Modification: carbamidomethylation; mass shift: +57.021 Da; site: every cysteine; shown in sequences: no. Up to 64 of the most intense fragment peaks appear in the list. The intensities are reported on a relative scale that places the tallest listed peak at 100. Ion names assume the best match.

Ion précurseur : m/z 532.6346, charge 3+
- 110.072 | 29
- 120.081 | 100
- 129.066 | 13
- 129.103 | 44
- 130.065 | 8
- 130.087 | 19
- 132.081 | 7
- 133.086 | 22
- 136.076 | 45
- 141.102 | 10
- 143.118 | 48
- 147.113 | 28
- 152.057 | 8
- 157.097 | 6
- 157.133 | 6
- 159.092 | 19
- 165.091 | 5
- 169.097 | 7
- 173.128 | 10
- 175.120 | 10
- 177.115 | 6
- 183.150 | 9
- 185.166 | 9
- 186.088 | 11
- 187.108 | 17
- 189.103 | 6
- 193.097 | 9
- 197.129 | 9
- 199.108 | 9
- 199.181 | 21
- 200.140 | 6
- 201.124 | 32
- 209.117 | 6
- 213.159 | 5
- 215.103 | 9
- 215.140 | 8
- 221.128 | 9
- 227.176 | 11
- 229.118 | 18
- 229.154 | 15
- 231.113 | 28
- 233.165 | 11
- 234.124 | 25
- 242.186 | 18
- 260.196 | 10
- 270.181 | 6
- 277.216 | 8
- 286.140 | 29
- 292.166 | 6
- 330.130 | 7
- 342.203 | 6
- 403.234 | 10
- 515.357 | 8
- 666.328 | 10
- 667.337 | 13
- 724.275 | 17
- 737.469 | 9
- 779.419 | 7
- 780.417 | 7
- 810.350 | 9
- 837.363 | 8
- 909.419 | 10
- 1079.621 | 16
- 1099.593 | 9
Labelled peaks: y1 +K = 147.113, y2 +L = 260.196, y6 = 737.469, y9 +DNI = 1079.621, b2 +AG = 129.066, y1-H2O = 129.103, y1-NH3 = 130.087, y2-H2O = 242.186, imm(H) = 110.072, imm(F) = 120.081
Proposed peptide: AGQFLDNIHINLLK, 0.90
Molecular formula: C73H118N20O20; Cleavages seen: 5 of 13; Source protein: UDP-glucose:glycoprotein glucosyltransferase 1 (Uggt2, E9Q4X2); Location: 85-98; Precursor neutral mass: 1594.882 Da

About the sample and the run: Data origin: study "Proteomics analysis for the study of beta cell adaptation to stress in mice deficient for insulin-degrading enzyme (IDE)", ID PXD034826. Species sampled: Mus musculus. The sample: strain: NOD; material: pancreatic islets. The protein sample was treated with trypsin for digestion. Data acquired on timsTOF. The software merged each recognised isotope cluster into one peak at charge 1.